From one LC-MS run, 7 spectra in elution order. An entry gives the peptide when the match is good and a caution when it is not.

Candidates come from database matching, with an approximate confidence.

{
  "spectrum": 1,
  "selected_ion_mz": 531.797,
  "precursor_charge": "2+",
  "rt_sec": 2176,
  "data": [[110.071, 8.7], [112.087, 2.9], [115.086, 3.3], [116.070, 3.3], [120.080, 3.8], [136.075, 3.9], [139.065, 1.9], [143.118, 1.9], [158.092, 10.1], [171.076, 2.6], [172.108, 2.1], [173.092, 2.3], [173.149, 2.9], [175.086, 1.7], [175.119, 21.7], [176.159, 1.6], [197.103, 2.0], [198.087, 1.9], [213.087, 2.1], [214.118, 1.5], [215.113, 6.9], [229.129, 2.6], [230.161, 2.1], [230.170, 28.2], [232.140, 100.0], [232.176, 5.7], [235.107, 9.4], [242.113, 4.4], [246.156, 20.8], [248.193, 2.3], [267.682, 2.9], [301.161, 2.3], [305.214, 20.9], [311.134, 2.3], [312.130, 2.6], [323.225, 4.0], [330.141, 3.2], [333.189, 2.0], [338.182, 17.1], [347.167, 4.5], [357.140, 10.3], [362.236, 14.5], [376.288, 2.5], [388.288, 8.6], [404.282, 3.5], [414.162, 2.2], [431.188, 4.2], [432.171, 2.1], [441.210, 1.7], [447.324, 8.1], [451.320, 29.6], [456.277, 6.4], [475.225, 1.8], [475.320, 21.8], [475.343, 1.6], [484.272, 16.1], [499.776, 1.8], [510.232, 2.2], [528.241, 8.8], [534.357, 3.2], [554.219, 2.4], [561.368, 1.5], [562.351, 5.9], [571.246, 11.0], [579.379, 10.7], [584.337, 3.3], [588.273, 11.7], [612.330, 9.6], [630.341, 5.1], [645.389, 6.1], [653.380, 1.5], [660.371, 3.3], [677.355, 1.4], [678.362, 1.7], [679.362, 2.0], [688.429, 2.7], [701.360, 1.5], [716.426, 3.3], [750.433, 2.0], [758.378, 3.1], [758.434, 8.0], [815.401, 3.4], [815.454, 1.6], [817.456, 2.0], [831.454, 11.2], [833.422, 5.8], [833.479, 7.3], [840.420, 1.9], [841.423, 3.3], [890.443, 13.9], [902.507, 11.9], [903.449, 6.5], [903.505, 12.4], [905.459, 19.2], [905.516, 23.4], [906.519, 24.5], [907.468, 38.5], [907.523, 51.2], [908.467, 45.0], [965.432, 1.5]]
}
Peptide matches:
1. (+304.21)-GLP(+15.99)GADGR (0.90)
Bonds covered: 7 of 7; Protein match: Collagen alpha-2(I) chain (Col1a2, Q01149); Protein's organism: Mus musculus
Labelled peaks: y1 (175.119); y2 (232.140); y3 (347.167); y5 (475.225); y6 (588.273); y7 (701.360); b1 (362.236); b2 (475.320); b4 (645.389); b5 (716.426); b6 (831.454); y1-NH3 (158.092); y2-NH3 (215.113); y3-NH3 (330.141); y6-NH3 (571.246); a2 (447.324); a5 (688.429); internal-P(+15.99)GA (242.113); internal-P(+15.99)GAD (357.140); internal-P(+15.99)GADG (414.162); imm R-NH3 (112.087); cleaved tag (305.214)

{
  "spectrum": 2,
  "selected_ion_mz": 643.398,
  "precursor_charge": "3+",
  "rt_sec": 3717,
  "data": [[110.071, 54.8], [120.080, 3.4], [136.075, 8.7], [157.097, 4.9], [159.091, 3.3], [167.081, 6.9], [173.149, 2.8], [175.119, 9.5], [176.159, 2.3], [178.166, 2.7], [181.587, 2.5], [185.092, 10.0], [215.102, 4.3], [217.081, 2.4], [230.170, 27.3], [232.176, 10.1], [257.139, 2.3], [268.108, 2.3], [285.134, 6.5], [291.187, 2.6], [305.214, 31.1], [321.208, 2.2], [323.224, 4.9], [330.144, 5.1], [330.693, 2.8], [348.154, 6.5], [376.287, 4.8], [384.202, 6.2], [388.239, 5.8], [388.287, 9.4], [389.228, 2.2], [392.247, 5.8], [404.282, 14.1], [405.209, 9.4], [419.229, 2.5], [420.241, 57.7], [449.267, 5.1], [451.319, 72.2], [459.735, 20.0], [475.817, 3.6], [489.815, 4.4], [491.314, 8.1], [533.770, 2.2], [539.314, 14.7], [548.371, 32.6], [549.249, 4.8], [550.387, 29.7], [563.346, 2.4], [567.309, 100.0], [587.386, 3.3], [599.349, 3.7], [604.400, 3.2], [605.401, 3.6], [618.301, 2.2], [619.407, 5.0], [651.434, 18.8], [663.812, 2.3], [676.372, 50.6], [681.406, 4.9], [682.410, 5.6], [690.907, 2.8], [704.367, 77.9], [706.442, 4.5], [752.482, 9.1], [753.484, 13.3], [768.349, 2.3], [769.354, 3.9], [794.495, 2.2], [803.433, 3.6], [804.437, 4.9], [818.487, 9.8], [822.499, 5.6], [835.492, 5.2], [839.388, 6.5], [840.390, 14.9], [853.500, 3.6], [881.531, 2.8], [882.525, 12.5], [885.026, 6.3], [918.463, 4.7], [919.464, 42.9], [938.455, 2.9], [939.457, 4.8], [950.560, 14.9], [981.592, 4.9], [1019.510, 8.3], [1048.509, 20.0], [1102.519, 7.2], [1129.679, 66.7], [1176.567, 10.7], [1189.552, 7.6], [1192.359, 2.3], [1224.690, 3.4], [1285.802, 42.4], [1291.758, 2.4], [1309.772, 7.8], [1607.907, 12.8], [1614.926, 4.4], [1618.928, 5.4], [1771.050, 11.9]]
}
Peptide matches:
1. (+304.21)-SGPK(+304.21)PFSAPK(+304.21) (0.90)
Bonds covered: 8 of 9; Protein match: Adenylyl cyclase-associated protein 1 (Cap1, P40124); Protein's organism: Mus musculus
Labelled peaks: y1 (451.319); y2 (548.371); y3 (619.407); y4 (706.442); y5 (853.500); y6 (950.560); b1 (392.247); b2 (449.267); b4++ (489.815); b7 (1309.772); b8++ (690.907); y5-H2O (835.492); b7-H2O (1291.758); imm F (120.080); cleaved tag (305.214)

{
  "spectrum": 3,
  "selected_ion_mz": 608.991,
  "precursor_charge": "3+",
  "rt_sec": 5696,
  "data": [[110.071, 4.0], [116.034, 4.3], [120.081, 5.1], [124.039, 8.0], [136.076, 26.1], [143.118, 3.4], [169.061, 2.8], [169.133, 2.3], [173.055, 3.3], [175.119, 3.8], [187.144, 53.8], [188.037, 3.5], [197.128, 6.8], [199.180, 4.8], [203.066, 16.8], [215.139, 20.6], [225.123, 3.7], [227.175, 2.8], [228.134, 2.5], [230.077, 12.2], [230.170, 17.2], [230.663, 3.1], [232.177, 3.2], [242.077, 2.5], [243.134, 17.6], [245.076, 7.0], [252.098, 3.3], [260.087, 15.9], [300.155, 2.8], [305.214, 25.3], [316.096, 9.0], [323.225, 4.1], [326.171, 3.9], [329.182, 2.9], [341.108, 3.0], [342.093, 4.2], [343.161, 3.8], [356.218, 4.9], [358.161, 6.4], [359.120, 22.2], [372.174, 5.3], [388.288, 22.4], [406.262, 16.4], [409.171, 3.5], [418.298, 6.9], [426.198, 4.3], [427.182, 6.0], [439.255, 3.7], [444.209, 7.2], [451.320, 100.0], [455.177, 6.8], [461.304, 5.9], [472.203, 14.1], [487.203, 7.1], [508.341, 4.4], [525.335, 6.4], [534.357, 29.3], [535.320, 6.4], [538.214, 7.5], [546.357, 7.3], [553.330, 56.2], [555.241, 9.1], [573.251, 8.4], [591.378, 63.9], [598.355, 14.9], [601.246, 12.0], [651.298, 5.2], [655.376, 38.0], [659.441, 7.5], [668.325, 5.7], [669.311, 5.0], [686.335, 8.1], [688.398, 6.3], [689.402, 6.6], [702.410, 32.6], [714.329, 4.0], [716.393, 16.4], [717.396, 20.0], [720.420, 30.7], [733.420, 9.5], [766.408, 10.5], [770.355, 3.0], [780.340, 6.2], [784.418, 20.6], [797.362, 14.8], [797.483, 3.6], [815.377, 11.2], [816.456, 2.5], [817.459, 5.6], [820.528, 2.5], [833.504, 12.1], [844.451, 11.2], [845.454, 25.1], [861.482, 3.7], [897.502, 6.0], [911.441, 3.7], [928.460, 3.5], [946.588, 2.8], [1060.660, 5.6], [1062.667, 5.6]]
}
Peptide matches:
1. TLNDELEIIEGM(+15.99)K(+304.21) (0.99)
Bonds covered: 11 of 12; Protein match: 60 kDa heat shock protein, mitochondrial (Hspd1, P63038); Protein's organism: Mus musculus
Labelled peaks: y1 (451.320); y2 (598.355); y3 (655.376); y4 (784.418); y5 (897.502); b2 (215.139); b3 (329.182); b4 (444.209); b5 (573.251); b6 (686.335); b7 (815.377); b8 (928.460); y2-CH4SO (534.357); y3-CH4SO (591.378); y4-CH4SO (720.420); y4-H2O (766.408); y5-CH4SO (833.504); y6-CH4SO (946.588); b2-H2O (197.128); b4-H2O (426.198); b4-NH3 (427.182); b5-H2O (555.241); b6-H2O (668.325); b6-NH3 (669.311); b7-H2O (797.362); b8-NH3 (911.441); a2 (187.144); internal-IEG (300.155); internal-NDE-H2O (341.108); internal-LND (343.161); internal-LEI (356.218); internal-DEL (358.161); internal-NDE (359.120); internal-ELE (372.174); internal-LNDE (472.203); internal-DELE (487.203); cleaved tag (305.214)

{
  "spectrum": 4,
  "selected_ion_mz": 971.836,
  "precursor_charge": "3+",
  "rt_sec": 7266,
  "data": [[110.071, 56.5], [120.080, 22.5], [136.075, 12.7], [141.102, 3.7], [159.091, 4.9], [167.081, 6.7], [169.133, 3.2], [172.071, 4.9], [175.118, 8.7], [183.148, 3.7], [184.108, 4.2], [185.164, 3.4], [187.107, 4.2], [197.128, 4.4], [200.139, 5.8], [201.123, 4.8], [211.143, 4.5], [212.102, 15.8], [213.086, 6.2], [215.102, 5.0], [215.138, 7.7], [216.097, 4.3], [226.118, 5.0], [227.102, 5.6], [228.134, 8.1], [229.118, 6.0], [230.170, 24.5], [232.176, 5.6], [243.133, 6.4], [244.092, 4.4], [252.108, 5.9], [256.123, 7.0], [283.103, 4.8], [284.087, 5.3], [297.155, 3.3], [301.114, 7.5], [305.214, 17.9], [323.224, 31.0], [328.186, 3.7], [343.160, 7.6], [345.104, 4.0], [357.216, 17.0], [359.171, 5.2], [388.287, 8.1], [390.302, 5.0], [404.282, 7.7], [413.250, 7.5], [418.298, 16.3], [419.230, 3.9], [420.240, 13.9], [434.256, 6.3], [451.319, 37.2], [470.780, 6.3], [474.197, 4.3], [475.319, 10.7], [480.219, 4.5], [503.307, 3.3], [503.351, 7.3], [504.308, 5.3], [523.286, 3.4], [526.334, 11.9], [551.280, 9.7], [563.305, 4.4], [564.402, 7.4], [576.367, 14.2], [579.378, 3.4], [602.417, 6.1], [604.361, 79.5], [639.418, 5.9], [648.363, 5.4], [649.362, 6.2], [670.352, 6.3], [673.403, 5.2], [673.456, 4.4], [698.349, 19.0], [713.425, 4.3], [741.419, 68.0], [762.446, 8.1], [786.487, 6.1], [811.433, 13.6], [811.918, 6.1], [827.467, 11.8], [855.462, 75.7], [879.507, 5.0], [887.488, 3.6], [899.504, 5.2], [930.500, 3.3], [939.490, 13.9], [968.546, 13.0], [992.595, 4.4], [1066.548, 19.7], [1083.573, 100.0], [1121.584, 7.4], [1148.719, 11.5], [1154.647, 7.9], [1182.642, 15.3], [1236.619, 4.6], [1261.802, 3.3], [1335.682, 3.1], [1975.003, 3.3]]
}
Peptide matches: not identified

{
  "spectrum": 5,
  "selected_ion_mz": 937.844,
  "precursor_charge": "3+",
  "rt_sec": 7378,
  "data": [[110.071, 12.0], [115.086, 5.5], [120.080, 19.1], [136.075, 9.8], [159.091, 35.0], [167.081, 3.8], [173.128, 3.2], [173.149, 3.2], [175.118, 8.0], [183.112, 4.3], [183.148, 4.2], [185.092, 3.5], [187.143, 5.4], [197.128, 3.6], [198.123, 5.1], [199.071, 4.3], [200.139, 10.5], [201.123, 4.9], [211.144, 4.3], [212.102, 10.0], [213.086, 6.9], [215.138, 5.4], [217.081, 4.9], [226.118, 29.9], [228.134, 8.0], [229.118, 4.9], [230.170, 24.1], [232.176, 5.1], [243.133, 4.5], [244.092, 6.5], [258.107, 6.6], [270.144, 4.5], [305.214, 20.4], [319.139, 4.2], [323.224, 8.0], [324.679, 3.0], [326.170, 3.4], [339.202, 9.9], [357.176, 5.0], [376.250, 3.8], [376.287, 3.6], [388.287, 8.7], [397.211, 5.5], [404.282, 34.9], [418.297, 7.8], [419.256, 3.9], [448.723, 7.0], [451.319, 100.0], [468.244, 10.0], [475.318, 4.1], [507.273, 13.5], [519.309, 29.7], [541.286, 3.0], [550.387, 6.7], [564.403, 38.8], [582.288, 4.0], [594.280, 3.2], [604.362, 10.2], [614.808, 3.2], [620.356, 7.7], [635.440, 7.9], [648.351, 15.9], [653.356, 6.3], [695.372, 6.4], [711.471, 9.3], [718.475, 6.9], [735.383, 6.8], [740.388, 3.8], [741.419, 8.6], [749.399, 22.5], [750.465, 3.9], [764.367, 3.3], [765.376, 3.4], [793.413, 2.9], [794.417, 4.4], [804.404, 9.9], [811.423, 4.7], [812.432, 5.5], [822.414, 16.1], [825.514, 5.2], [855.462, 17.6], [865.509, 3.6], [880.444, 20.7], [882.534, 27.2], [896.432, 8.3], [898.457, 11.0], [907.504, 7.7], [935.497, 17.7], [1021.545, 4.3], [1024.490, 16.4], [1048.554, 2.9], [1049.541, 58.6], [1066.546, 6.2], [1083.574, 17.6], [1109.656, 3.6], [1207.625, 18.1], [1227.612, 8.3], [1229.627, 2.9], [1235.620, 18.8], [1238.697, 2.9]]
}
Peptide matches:
1. (+304.21)-VN(+0.98)ESSLNWPQLENIGNFIK(+304.21) (0.99)
Bonds covered: 15 of 18; Protein match: Calponin-3 (Cnn3, Q9DAW9); Protein's organism: Mus musculus
Labelled peaks: y1 (451.319); y2 (564.403); y3 (711.471); y4 (825.514); y5 (882.534); y7 (1109.656); y8 (1238.697); b1 (404.282); b2 (519.309); b3 (648.351); b4 (735.383); b5 (822.414); b6 (935.497); b7 (1049.541); b8 (1235.620); y5-NH3 (865.509); b5-H2O (804.404); a1 (376.287); a3 (620.356); a5 (794.417); a6 (907.504); a7 (1021.545); a8 (1207.625); internal-SL-CO (173.128); internal-SL-H2O (183.112); internal-PQ-CO (198.123); internal-ES-H2O (199.071); internal-LN-CO (200.139); internal-SL (201.123); internal-LE-CO (215.138); internal-ES (217.081); internal-PQ (226.118); internal-LN (228.134); internal-LE (243.133); internal-EN (244.092); internal-GNF (319.139); internal-PQL (339.202); internal-LEN (357.176); internal-PQLE (468.244); internal-PQLEN (582.288); internal-PQLENI (695.372); imm F (120.080); imm W (159.091); cleaved tag (305.214)

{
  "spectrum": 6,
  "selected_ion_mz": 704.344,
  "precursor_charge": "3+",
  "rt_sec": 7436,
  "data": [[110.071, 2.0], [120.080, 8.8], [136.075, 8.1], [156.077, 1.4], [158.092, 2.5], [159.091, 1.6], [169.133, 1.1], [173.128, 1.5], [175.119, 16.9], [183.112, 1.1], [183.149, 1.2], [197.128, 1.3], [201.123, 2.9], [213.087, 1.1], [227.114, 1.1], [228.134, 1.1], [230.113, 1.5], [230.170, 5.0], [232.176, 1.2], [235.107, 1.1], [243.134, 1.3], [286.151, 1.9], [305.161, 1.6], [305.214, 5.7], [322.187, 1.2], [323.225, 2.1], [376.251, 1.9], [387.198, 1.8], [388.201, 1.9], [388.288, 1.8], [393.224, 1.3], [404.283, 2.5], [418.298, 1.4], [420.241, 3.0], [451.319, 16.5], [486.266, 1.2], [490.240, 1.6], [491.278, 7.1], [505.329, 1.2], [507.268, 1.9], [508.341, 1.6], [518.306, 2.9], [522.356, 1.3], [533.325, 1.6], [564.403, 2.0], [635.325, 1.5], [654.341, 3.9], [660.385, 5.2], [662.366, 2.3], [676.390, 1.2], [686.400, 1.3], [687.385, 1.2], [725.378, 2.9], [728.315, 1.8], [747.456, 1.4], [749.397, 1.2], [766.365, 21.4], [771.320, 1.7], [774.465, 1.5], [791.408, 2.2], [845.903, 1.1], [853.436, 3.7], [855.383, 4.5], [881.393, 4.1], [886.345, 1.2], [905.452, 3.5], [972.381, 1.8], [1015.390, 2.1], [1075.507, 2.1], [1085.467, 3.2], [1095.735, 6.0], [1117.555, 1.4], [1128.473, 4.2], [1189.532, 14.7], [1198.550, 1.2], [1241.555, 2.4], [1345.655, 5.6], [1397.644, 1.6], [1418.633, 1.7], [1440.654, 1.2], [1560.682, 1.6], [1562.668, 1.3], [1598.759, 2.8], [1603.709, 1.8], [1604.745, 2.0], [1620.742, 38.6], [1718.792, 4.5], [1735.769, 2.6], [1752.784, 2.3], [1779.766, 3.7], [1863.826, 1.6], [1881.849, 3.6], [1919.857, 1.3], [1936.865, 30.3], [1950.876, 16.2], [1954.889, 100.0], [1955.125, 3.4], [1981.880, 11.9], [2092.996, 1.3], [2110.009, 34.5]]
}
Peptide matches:
1. (+304.21)-ADYAQLLEDMQNAFR + a sodium ion in place of a proton (+21.982 Da) (site open) (0.90)
Protein match: V-type proton ATPase catalytic subunit A (Atp6v1a, P50516); Protein's organism: Mus musculus
Labelled peaks: y1 (175.119); y2 (322.187); y3 (393.224); y4 (507.268); y5 (635.325); y6 (766.365); y7 (881.393); y13 (1620.742); y14 (1735.769); b1 (376.251); b2 (491.278); b3 (654.341); b4 (725.378); b5 (853.436); b9 (1345.655); b11 (1604.745); b12 (1718.792); y1-NH3 (158.092); y2-NH3 (305.161); y4-NH3 (490.240); y8-NH3 (1015.390); y9-NH3 (1128.473); y10-NH3 (1241.555); y12-NH3 (1440.654); y13-NH3 (1603.709); imm F (120.080); imm Y (136.075); cleaved tag (305.214)

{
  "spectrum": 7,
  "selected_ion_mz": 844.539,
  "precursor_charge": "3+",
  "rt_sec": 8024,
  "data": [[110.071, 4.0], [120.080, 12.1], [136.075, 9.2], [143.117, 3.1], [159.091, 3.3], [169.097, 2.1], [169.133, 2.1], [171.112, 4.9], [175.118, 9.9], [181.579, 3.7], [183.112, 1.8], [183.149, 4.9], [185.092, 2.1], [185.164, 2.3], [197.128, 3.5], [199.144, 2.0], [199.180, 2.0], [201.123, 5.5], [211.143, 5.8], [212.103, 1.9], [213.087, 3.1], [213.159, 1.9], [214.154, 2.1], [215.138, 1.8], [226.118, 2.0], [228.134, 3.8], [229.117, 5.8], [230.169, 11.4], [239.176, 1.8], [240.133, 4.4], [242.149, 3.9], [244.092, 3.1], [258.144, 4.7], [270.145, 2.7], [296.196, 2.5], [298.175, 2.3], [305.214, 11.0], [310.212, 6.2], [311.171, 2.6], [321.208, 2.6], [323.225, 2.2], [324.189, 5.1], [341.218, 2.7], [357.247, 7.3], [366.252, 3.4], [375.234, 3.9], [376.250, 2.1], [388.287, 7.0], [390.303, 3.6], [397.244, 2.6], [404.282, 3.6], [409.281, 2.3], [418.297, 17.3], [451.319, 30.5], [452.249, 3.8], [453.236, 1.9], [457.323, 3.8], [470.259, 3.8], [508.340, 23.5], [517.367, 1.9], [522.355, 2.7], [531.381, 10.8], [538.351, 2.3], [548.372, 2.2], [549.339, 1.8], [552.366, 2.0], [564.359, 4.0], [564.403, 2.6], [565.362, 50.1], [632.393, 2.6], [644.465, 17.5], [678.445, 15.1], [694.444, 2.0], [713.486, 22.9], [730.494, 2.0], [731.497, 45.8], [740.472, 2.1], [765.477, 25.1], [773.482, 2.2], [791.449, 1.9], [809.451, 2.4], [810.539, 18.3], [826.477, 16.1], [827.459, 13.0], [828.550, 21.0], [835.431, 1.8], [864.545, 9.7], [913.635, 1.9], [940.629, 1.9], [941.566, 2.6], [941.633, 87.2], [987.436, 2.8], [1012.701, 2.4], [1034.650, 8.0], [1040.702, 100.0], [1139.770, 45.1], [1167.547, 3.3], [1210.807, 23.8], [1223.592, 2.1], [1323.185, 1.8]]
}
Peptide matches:
1. (+304.21)-ILLSPLVVASSLGLVSLGGK(+304.21) (0.99)
Bonds covered: 16 of 19; Protein match: Serpin H1 (Serpinh1, P19324); Protein's organism: Mus musculus
Labelled peaks: y1 (451.319); y2 (508.340); y3 (565.362); y4 (678.445); y5 (765.477); y6 (864.545); y8 (1034.650); b1 (418.297); b2 (531.381); b3 (644.465); b4 (731.497); b5 (828.550); b6 (941.633); b7 (1040.702); b8 (1139.770); b9 (1210.807); b4-H2O (713.486); b5-H2O (810.539); a1 (390.303); a6 (913.635); a7 (1012.701); internal-VA-CO (143.117); internal-VA (171.112); internal-LS-H2O (183.112); internal-PL-CO (183.149); internal-SP (185.092); internal-LV-CO (185.164); internal-VV (199.144); internal-LS (201.123); internal-PL (211.143); internal-LV (213.159); internal-LGG (228.134); internal-VAS-H2O (240.133); internal-VAS (258.144); internal-LSP (298.175); internal-PLV (310.212); internal-SPLV (397.244); internal-PLVV (409.281); cleaved tag (305.214)

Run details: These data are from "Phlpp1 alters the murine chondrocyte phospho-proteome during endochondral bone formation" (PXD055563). Taxon: Mus musculus. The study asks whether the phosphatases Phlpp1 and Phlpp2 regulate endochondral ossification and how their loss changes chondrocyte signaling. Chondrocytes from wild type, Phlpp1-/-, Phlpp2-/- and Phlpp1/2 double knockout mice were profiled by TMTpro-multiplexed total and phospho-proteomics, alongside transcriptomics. Recorded for this sample: material: chondrocytes; extract: total protein (unenriched); fraction: 09. The proteins were cleaved with trypsin. The peptides were measured on Orbitrap Fusion Lumos.